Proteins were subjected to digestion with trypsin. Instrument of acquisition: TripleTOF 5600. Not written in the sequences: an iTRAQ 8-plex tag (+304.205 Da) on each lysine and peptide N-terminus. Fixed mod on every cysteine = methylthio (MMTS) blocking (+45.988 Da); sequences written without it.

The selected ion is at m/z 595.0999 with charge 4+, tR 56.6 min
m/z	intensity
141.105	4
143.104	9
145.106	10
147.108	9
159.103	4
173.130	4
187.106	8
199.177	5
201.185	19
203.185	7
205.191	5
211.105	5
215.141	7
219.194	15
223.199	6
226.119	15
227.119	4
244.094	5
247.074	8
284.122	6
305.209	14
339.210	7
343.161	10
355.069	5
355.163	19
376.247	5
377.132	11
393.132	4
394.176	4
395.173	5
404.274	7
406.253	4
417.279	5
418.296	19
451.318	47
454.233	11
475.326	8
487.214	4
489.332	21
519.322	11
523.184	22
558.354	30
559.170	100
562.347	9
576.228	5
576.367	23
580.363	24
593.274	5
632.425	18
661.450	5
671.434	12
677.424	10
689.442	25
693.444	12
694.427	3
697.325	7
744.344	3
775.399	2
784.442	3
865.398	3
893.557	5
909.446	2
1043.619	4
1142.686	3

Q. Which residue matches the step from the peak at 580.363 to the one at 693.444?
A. Gap 113.081: leucine or isoleucine (L/I), residue mass 113.084.

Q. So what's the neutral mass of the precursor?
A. 2376.370 Da [(m/z − 1.00728) × 4].

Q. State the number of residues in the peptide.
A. 16 amino acid residues.

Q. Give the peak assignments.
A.
  451.318 y(1) +K
  580.363 y(2) +E
  693.444 y(3) +L
  893.557 y(5) +SL
  418.296 b(1) +I
  489.332 b(2) +A
  576.367 b(3) +S
  689.442 b(4) +L
  1043.619 b(7) +PQE
  1142.686 b(8) +V
  562.347 y(2)-18
  558.354 b(3)-18
  671.434 b(4)-18
  661.450 a(4)
  343.161 int. VQD
  355.163 int. PQE

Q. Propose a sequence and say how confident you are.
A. IASLPQEVQDVSLLEK
Reliability: 0.99

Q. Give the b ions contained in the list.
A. b1, b2, b3, b4, b7 and b8.